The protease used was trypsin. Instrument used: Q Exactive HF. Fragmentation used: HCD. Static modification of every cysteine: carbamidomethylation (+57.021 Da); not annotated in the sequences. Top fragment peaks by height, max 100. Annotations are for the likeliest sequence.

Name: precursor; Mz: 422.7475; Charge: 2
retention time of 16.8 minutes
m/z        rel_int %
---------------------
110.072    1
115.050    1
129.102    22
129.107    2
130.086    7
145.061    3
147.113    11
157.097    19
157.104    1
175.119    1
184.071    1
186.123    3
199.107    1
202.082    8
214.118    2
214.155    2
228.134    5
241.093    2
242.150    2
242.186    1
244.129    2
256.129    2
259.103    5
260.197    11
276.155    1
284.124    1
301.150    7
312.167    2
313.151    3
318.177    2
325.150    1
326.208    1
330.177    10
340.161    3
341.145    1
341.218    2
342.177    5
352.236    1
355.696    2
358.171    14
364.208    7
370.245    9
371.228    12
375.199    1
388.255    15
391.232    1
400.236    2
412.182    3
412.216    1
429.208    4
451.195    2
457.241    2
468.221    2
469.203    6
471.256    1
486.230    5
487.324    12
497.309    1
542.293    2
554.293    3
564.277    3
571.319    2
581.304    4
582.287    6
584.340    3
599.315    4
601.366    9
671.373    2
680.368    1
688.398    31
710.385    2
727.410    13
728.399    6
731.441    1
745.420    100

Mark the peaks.
a2	129.10
y1-NH3	130.09
internal GS	145.06
y1	147.11
b2	157.10
internal SN-H2O	184.07
internal NV-CO	186.12
internal SN	202.08
internal NV	214.12
internal QL-CO	214.16
internal VQ	228.13
internal GSN-H2O	241.09
internal QL	242.15
y2-H2O	242.19
b3	244.13
internal GSN	259.10
y2	260.20
internal SNV	301.15
a4	330.18
b4-H2O	340.16
b4-NH3	341.15
internal VQL	341.22
internal NVQ	342.18
b4	358.17
y7-H2O++	364.21
y3-H2O	370.25
y3-NH3	371.23
y3	388.26
internal SNVQ	429.21
b5	457.24
y4	487.32
y5-NH3	584.34
y5	601.37
y6-NH3	671.37
b7-H2O	680.37
y6	688.40
y7-H2O	727.41
y7-NH3	728.40
y7	745.42

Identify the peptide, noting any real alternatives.
VGSNVQLK (prob. 99%)

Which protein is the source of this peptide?
Glucose-1-phosphate adenylyltransferase large subunit 1, chloroplastic (ADG2, P55229, Arabidopsis thaliana), residues 426 to 433 (not unique: other genes encoding it, 3).

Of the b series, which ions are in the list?
b2, b3, b4 and b5.

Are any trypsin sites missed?
Count: 0.

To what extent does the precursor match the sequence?
The m/z should be 422.7480 in theory, so the error is -1.1 ppm.